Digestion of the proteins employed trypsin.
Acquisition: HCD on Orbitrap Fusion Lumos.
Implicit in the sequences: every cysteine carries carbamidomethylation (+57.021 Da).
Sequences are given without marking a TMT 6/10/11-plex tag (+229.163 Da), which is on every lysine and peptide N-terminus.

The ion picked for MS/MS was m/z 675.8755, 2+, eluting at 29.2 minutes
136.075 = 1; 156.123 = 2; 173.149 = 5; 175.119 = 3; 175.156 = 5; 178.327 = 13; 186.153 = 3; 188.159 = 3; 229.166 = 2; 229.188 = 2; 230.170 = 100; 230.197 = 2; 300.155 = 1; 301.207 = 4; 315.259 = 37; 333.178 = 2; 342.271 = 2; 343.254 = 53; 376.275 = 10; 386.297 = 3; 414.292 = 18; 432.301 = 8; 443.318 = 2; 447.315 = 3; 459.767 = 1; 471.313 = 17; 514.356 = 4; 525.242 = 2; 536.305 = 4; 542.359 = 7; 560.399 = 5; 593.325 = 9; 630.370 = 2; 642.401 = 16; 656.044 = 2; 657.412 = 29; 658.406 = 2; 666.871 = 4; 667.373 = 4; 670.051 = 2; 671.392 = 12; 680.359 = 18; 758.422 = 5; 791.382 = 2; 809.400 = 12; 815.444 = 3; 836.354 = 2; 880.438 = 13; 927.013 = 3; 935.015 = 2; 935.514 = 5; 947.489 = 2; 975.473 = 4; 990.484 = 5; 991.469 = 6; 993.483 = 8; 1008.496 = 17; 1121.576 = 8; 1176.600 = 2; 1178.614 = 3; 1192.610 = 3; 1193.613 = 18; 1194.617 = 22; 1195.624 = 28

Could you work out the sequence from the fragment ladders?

The 2+ precursor ion, m/z 675.8755, has neutral mass 1349.736 Da.

y series, C-terminal residue first, counted from water plus a proton (19.018):
y1 376.275: +357.257 = K(+229.16)
y2 536.305: +160.030 = C(+57.02)
y3 593.325: +57.020 = G
y4 680.359: +87.034 = S
y5 809.400: +129.041 = E
y6 880.438: +71.038 = A
y7 1008.496: +128.058 = Q
From the last y ion to the intact peptide (MH+): 342.25 = L/I with the terminal +229.16

In the b series, reading runs from the N-terminus and begins at a proton (1.007):
b1 343.254: +342.247 = L/I with the terminal +229.16
b2 471.313: +128.059 = Q
b4 671.392: +200.079 = a mass that would fit A + E
b5 758.422: +87.030 = S
b6 815.444: +57.022 = G
b7 975.473: +160.029 = C(+57.02)
Delta mass, final b ion to full peptide (MH+ minus water): 357.26 = K(+229.16)

The peptide comes out as IQAESGCK, calculated mass 1349.738 Da. The steps do not tell L from I, so the letters chosen there are not shown by the ladders.

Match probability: 99%
Ions assigned: 230.170 (whole tag); 315.259 (a1); 343.254 (b1); 376.275 (y1); 443.318 (a2); 471.313 (b2); 514.356 (a3); 536.305 (y2); 593.325 (y3); 666.871 (parent-H2O 2+); 667.373 (parent-H2O 2+ isotope); 671.392 (b4); 680.359 (y4); 758.422 (b5); 791.382 (y5-H2O); 809.400 (y5); 815.444 (b6); 880.438 (y6); 975.473 (b7); 990.484 (y7-H2O); 991.469 (y7-NH3); 1008.496 (y7)